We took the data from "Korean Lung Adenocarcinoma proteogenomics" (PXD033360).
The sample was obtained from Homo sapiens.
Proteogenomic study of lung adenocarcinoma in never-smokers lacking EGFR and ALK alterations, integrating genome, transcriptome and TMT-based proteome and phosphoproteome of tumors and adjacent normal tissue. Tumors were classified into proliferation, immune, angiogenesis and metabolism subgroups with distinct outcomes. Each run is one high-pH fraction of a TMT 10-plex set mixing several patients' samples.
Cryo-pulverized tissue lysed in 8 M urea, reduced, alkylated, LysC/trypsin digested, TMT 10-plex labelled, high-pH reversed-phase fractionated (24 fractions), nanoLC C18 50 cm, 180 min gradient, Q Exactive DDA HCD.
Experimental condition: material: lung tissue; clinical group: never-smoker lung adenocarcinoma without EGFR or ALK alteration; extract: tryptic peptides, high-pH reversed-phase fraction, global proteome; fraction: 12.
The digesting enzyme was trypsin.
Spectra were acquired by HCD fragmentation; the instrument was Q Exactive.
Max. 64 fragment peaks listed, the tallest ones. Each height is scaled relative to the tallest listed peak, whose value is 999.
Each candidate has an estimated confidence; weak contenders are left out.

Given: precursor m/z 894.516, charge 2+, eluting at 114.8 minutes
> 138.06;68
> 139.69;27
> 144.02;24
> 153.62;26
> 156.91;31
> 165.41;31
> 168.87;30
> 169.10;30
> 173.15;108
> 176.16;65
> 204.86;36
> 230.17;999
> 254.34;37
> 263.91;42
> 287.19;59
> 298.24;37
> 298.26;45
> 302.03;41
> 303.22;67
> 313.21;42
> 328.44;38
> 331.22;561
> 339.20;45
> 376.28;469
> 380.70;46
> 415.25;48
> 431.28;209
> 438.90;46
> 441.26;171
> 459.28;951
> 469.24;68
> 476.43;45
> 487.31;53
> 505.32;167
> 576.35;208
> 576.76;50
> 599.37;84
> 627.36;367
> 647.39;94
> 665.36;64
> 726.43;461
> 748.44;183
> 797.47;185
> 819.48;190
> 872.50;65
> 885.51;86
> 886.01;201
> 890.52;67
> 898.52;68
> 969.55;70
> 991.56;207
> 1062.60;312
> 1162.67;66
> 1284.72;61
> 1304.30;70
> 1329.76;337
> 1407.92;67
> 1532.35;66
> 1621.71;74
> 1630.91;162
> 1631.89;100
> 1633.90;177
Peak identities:
169.10,int PA
230.17,intact tag
303.22,a1
331.22,b1
339.20,int PAVA
376.28,y1
431.28,a2
441.26,b2-H2O
459.28,b2
487.31,y2-H2O
505.32,y2
576.35,y3
599.37,a4
627.36,b4
647.39,y4
726.43,b5
748.44,y5
797.47,b6
819.48,y6
872.50,y7-H2O
885.51,precursor-H2O 2+
886.01,precursor-NH3 2+
890.52,y7
898.52,b7
969.55,b8
991.56,y8
1062.60,y9
1329.76,y12
Ranked matches:
1. (+229.16)-TQPAVATAATAAEK(+229.16) - high, 99%
Modifications: a TMT 6/10/11-plex tag on the N-terminus and a TMT 6/10/11-plex tag on K14 | Calculated monoisotopic mass: 1787.0195 Da | Matched intensity: 78% | Source protein: Methyl-CpG-binding protein 2 (MECP2, P51608) | Location: 436-449 | Taxon: Homo sapiens